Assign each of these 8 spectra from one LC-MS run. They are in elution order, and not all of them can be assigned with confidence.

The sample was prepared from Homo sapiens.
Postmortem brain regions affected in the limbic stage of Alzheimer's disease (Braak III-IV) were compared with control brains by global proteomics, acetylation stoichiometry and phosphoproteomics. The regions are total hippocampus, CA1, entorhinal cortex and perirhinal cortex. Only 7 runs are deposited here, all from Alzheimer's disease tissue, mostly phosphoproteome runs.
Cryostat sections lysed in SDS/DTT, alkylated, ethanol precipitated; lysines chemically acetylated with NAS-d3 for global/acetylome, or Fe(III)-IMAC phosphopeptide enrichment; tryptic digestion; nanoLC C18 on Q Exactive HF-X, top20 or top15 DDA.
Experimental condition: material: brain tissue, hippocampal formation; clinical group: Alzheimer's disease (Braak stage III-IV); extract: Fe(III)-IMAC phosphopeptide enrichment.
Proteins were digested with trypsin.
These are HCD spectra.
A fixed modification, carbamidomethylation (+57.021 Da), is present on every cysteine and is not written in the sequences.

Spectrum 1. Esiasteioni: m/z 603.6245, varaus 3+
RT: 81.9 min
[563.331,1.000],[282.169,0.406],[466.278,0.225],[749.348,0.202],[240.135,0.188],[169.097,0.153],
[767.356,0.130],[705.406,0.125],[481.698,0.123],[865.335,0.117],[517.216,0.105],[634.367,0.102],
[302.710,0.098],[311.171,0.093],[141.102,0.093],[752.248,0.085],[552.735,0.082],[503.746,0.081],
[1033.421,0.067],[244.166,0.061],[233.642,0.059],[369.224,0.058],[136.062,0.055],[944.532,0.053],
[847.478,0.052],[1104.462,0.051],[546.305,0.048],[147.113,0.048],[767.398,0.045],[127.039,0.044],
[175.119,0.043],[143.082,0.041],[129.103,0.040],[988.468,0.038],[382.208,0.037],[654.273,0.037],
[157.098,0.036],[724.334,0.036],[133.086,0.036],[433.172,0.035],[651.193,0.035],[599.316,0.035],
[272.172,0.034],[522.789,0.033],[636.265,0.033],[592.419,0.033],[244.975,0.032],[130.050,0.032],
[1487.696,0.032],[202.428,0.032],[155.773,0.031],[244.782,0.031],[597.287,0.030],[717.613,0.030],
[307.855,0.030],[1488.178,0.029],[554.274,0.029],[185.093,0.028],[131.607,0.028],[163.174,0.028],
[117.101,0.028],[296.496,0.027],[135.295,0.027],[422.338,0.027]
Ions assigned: 175.119 y1 +R, 272.172 y2 +P, 369.224 y3 +P, 466.278 y4 +P, 233.642 y4(2+), 563.331 y5 +P, 282.169 y5(2+), 634.367 y6 +A, 705.406 y7 +A, 847.478 y9 +AA, 944.532 y10 +P, 752.248 b6, 865.335 b7 +L, 1033.421 b9 +PA, 1104.462 b10 +A, 546.305 y5-NH3, 654.273 b6-H3PO4, 767.356 b7-H3PO4, 141.102 internal PA-CO, 143.082 internal AA, 169.097 internal PA, 240.135 internal PAA, 311.171 internal PAAA, 382.208 internal PAAAA, 597.287 internal PEQEL
Peptide call: TS[Phospho]PEQELPAAAAPPPPR, low, 60%; else T[Phospho]SPEQELPAAAAPPPPR, very low, 35%
Same sequence; the site is what is uncertain.
Protein match: Sodium- and chloride-dependent glycine transporter 2 (SLC6A5, Q9Y345)

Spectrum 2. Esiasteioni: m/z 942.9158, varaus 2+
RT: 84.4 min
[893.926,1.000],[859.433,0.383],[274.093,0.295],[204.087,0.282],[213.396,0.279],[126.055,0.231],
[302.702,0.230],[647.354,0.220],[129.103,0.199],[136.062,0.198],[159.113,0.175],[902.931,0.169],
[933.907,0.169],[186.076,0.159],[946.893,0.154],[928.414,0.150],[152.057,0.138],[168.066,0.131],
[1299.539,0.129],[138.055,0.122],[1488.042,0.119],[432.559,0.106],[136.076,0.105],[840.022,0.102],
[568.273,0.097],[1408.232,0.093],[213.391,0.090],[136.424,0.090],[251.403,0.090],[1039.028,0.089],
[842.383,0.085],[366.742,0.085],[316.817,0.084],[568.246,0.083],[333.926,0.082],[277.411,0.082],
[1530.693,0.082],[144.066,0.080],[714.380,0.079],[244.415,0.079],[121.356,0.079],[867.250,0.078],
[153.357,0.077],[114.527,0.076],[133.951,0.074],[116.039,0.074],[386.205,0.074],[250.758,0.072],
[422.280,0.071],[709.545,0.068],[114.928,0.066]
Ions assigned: 647.354 y6, 859.433 y8 +PD, 1299.539 y11 +SWS[Phospho], 386.205 b3 +KQE, 129.103 y1-H2O, 1530.693 y14-H3PO4, 568.273 b5-H2O, 842.383 b7-NH3, 928.414 b8-H3PO4, 893.926 precursor-H3PO4(2+), 933.907 precursor-H2O(2+)
Peptide call: KQEAESWS[Phospho]PDACLGVK, fairly high, 85%; else KQEAES[Phospho]WSPDACLGVK, very low, 5%
Same sequence; the site is what is uncertain.
PTMs: phosphorylation on S8
Elemental formula: C77H122N21O30PS
Explained intensity: 35%
Protein match: Rab5 GDP/GTP exchange factor (RABGEF1, Q9UJ41)

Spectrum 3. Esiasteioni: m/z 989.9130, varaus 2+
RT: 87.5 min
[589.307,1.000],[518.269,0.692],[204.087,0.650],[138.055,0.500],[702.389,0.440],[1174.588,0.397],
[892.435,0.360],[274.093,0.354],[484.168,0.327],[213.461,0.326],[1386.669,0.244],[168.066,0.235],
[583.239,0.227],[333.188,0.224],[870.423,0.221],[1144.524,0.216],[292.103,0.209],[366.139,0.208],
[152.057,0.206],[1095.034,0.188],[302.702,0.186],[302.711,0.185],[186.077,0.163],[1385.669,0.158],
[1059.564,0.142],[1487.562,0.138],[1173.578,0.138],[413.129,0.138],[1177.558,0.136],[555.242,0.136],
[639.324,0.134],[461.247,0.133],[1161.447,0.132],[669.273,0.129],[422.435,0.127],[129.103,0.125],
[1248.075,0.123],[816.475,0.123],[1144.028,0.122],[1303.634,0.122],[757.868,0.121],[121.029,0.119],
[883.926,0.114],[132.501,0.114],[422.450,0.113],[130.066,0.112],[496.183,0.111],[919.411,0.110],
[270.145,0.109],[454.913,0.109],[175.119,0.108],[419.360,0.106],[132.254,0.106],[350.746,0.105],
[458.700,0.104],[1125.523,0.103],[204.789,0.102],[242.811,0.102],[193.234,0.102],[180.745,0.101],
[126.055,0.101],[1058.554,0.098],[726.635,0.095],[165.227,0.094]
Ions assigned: 175.119 y1 +R, 333.188 y3 +SA, 461.247 y4 +Q, 518.269 y5 +G, 589.307 y6 +A, 702.389 y7 +I, 1058.554 y10 +DQL, 1173.578 y11 +D, 496.183 b4, 1385.669 y13-H3PO4, 270.145 b3-H3PO4, 1386.669 y13-H3PO4 M+1
Peptide call: TS[Phospho]VQT[Phospho]EDDQLIAGQSAR, low, 55%; else T[Phospho]SVQT[Phospho]EDDQLIAGQSAR, low, 40%
Same sequence; the site is what is uncertain.

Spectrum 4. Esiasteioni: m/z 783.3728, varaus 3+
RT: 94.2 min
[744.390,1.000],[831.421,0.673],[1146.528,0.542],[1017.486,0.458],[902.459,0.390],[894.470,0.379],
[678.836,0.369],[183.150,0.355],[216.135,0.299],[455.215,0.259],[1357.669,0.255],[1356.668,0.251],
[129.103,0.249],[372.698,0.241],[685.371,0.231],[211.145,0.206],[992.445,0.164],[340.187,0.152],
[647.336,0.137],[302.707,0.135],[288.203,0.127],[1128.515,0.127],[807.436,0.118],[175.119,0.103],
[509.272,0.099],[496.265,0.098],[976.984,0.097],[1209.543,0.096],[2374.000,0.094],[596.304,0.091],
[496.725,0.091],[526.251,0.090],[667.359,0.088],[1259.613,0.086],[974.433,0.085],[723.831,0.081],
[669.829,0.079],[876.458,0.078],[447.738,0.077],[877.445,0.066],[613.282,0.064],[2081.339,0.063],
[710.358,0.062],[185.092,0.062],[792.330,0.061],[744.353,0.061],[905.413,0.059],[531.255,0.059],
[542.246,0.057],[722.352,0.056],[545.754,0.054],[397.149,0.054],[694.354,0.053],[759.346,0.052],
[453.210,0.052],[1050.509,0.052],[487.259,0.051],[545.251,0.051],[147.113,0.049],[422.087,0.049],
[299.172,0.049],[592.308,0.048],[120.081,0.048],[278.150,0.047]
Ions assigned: 175.119 y1 +R, 288.203 y2 +L, 647.336 y5 +TEE, 744.390 y6 +P, 372.698 y6(2+), 831.421 y7 +S, 902.459 y8 +A, 1017.486 y9 +D, 1146.528 y10 +E, 1259.613 y11 +I, 1356.668 y12 +P, 678.836 y12(2+), 722.352 y13(2+) +S, 216.135 b2 +SK, 397.149 b3 +T[Phospho], 792.330 b7, 905.413 b8 +L, 453.210 b8(2+), 992.445 b9 +S, 496.725 b9(2+), 545.251 b10(2+) +P, 723.831 b13(2+) +IED, 759.346 b14(2+) +A, 1128.515 y10-H2O, 669.829 y12-H2O(2+), 299.172 b3-H3PO4, 694.354 b7-H3PO4, 807.436 b8-H3PO4, 894.470 b9-H3PO4, 974.433 b9-H2O, 447.738 b9-H3PO4(2+), 496.265 b10-H3PO4(2+), 710.358 b14-H3PO4(2+), 183.150 internal PI-CO, 185.092 internal PS, 211.145 internal PI, 340.187 internal PIE, 455.215 internal PIED, 509.272 internal PPSNL, 526.251 internal PIEDA, 596.304 internal PPSNLS, 613.282 internal PIEDAS, 545.754 b10(2+) M+1, 1357.669 y12 M+1
Peptide call: SKT[Phospho]PPSNLSPIEDASPTEELR, fairly high, 95%
PTMs: phosphorylation on T3
Elemental formula: C96H159N26O40P
Explained intensity: 83%
Protein match: Protein bassoon (BSN, Q9UPA5)

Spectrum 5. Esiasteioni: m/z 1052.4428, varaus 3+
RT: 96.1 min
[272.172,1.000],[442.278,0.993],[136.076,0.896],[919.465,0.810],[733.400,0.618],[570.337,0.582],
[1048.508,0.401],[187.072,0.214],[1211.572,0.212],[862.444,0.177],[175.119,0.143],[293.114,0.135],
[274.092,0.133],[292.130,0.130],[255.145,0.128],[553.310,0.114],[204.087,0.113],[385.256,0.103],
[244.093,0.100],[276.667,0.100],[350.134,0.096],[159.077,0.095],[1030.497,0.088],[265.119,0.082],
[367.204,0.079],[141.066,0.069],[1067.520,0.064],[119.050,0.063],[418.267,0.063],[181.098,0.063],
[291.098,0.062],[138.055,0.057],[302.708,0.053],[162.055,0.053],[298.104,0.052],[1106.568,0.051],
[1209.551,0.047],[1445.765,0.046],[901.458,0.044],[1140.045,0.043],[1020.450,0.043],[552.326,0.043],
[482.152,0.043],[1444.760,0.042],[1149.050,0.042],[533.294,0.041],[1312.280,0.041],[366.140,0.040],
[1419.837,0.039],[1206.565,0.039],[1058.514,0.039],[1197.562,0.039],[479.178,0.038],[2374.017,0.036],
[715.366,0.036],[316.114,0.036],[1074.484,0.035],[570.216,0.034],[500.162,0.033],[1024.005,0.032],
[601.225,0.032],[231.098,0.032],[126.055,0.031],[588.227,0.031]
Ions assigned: 418.267 y4, 533.294 y5 +D, 733.400 y7 +SL, 367.204 y7(2+), 1106.568 y11, 1444.760 y14 +PLQ, 901.458 y17(2+) +DNK, 1058.514 y20-NH3(2+), 1140.045 y21-NH3(2+), 1197.562 y22-NH3(2+), 500.162 b5-H3PO4, 231.098 a2, 136.076 imm(Y), 1445.765 y14 M+1
Peptide call: EEDGS[Phospho]FDYSDEDNKPLQGSQTSLDGTIK, low, 40%; else EEDGSFDYS[Phospho]DEDNKPLQGSQTSLDGTIK, very low, 25%; else EEDGSFDY[Phospho]SDEDNKPLQGSQTSLDGTIK, very low, 25%
Same sequence; the site is what is uncertain.
Protein match: Neurofascin (NFASC, O94856)

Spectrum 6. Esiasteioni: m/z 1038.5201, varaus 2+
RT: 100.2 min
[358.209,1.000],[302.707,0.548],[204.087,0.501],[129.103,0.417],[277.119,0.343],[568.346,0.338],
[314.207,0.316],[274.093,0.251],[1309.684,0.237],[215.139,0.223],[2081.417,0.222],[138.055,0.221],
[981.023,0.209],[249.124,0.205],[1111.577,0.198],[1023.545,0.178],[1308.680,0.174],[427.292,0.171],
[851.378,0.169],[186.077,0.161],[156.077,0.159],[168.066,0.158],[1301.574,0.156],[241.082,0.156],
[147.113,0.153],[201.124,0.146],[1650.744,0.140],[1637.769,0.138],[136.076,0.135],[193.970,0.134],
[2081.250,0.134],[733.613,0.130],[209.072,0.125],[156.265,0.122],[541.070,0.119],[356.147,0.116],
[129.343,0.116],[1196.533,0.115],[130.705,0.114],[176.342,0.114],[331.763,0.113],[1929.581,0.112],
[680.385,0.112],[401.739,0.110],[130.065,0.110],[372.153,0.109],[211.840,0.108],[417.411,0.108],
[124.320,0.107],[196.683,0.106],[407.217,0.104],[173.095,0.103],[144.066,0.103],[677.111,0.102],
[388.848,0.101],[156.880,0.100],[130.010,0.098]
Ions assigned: 147.113 y1 +K, 358.209 y4 +PGG, 568.346 y6 +PL, 1023.545 y10, 1308.680 y13 +PTS, 215.139 b2 +TL, 314.207 b3 +V, 427.292 b4 +L, 129.103 y1-H2O, 1309.684 y13 M+1
Peptide call: TLVLSSS[Phospho]PTSPTQEPLPGGK, low, 60%; else TLVLSS[Phospho]SPTSPTQEPLPGGK, very low, 15%; else TLVLS[Phospho]SSPTSPTQEPLPGGK, very low, 10%
Same sequence; the site is what is uncertain.
Protein match: Rab-3A-interacting protein (RAB3IP, Q96QF0)

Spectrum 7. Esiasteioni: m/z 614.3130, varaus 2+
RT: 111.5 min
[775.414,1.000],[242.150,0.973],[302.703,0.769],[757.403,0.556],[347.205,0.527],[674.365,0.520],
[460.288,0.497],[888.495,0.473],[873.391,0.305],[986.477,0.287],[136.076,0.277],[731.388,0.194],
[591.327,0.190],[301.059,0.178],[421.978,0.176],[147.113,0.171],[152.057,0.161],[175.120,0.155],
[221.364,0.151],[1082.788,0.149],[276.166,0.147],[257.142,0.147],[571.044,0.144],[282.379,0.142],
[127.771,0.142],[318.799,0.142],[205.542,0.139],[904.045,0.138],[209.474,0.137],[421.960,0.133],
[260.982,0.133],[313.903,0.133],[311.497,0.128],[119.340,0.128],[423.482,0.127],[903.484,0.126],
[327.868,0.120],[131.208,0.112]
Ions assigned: 175.120 y1 +R, 276.166 y2 +T, 347.205 y3 +A, 460.288 y4 +L, 591.327 y5 +M, 873.391 y7 +TT[Phospho], 986.477 y8 +L, 242.150 b3 +GAI, 674.365 y6-H3PO4, 775.414 y7-H3PO4, 888.495 y8-H3PO4
Peptide call: GAILTT[Phospho]MLATR, fairly high, 95%; else GAILT[Phospho]TMLATR, very low, 5%
Same sequence; the site is what is uncertain.
PTMs: phosphorylation on T6
Elemental formula: C49H91N14O18PS
Explained intensity: 50%

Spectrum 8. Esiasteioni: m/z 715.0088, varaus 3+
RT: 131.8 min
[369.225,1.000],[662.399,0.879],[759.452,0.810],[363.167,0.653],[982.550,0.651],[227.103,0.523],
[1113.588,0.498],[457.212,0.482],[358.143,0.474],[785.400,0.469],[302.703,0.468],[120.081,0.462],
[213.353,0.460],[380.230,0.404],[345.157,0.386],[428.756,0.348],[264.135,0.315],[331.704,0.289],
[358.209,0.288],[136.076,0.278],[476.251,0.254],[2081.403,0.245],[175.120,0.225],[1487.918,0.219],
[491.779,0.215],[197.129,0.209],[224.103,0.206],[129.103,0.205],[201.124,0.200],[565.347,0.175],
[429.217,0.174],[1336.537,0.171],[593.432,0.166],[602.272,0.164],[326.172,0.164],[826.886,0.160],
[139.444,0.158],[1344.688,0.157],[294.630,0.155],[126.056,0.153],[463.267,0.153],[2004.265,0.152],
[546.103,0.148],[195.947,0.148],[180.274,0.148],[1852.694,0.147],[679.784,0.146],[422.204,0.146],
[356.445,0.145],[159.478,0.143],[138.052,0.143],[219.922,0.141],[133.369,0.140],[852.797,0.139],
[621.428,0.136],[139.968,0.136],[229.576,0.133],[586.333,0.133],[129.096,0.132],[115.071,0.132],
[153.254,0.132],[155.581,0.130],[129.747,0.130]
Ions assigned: 175.120 y1 +R, 369.225 y3 +PP, 565.347 y5 +PV, 662.399 y6 +P, 331.704 y6(2+), 759.452 y7 +P, 380.230 y7(2+), 428.756 y8(2+) +P, 363.167 b3 +FSQ, 476.251 b4 +L, 463.267 y9-H3PO4(2+), 982.550 y10-H3PO4, 491.779 y10-H3PO4(2+), 1113.588 y11-H3PO4, 785.400 y15-H3PO4(2+), 345.157 b3-H2O, 197.129 internal PV, 227.103 internal PE, 358.143 internal PEM, 457.212 internal PEMV, 120.081 imm(F)
Peptide call: FSQLPEMVMGS[Phospho]PPPPVPPR, high, 99%
PTMs: phosphorylation on S11
Elemental formula: C94H148N23O28PS2
Explained intensity: 56%
Protein match: UPF0606 protein KIAA1549L (KIAA1549L, Q6ZVL6)